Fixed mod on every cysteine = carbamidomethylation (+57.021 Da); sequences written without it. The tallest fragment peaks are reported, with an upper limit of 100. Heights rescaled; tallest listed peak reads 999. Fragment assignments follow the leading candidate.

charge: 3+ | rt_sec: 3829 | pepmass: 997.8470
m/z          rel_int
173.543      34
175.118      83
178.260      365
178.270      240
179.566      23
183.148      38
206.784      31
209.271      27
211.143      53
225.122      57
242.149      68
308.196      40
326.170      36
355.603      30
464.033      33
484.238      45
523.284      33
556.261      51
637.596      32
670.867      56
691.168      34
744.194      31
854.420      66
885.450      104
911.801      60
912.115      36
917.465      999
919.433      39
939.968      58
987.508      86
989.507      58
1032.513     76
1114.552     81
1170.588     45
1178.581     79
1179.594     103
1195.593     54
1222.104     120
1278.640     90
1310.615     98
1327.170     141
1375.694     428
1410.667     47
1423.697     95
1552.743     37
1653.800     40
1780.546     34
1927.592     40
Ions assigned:
175.118  y1
225.122  b2-17
242.149  b2
308.196  internal-PPL
523.284  internal-PPLSQ
917.465  y25^3
939.968  y17^2
989.507  y18^2
1114.552  y20^2
1178.581  y21^2
1222.104  y22^2
1278.640  y23^2
1327.170  y24^2
1375.694  y25^2
1410.667  y13
Interpretation: LQPPLSQYSVQALRPGSCYEVSVSAVR
Estimated probability: 90%
PTMs: only the fixed ones
Molecular formula: C131H211N37O41S
Calculated monoisotopic mass: 2990.5284 Da
Error: -3.1 ppm
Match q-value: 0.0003
From protein: Tenascin-R (TNR, A0A096NDK5)
Residues: 552-578
Order not fixed by the main ion series: L1-Q2, Y8-S9, Q11-R14, P15-V26

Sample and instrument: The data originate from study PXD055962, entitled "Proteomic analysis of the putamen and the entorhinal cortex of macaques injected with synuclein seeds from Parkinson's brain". Putamen and entorhinal cortex patches lysed in RIPA; 5 µg protein short SDS-PAGE, in-gel trypsin digestion, peptide extraction; label-free LC-MS/MS on Orbitrap Fusion Lumos. The protein sample was treated with trypsin for digestion. Mass spectrometer Orbitrap Fusion Lumos, fragmentation HCD.